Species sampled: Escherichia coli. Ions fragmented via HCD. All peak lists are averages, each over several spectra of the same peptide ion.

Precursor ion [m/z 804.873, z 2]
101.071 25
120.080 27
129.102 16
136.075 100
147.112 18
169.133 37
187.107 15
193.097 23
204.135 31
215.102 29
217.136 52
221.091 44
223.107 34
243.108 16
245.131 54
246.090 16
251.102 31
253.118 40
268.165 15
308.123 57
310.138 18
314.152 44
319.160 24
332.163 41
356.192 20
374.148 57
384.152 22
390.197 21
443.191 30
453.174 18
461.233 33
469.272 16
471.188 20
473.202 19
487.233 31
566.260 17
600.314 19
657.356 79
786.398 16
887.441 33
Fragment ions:
  147.11 y_1
  204.14 y_2
  319.16 y_3
  390.20 y_4
  461.23 y_5
  657.36 y_7
  786.40 y_8
  887.44 y_9
  215.10 b_2
  129.10 y_1-H2O
  187.11 a_2
  268.17 int(PVA)
  120.08 imm. F
Proposed peptide: VDSSGFQ[+0.9840]TEPVAADGK
Reliability: almost certain
Mods: deamidation on Q7
Molecular formula: C68H105N17O28
Bonds covered: 9 of 15
Organism: Escherichia coli
Residues whose order the peaks leave open: V1-D2, S3-Q7, P10-V11